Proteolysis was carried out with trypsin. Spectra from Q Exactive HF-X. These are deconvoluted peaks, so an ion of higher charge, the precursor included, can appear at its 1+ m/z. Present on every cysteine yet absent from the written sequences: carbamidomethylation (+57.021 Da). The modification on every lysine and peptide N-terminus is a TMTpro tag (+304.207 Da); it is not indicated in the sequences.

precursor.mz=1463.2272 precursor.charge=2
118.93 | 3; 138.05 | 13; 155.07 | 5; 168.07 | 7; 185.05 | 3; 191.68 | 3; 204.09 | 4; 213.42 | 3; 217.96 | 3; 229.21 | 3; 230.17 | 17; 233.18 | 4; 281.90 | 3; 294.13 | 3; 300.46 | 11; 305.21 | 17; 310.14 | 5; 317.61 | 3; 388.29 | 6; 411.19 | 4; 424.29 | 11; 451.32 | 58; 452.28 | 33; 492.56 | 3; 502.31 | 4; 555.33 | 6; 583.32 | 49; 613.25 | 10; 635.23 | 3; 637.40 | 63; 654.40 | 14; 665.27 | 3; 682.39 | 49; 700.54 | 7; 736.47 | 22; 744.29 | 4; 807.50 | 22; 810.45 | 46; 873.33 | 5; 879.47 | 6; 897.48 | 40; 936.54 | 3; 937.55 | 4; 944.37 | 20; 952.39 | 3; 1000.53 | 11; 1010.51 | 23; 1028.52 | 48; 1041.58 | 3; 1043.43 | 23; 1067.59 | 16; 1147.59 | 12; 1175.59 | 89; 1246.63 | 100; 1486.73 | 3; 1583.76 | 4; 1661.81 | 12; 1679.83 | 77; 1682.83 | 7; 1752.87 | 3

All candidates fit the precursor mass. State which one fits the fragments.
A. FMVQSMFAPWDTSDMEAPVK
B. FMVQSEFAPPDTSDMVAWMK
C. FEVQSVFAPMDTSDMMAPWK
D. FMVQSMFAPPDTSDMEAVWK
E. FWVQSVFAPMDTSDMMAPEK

The answer is D. b and y ion matches: 10 for A, 7 for B, 5 for C, 15 for D and 4 for E.

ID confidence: 99%
What each peak is: 451.32 y1, 637.40 y2, 736.47 y3, 807.50 y4, 936.54 y5, 1067.59 y6, 1679.83 y12, 452.28 b1, 583.32 b2, 682.39 b3, 810.45 b4, 897.48 b5, 1028.52 b6, 1175.59 b7, 1246.63 b8, 1661.81 y12-18, 879.47 b5-18, 1010.51 b6-18, 424.29 a1, 555.33 a2, 654.40 a3, 1000.53 a6, 1147.59 a7, 310.14 int. PPD, 411.19 int. PPDT, 613.25 int. PPDTSD, 305.21 intact tag, 937.55 y5 M+1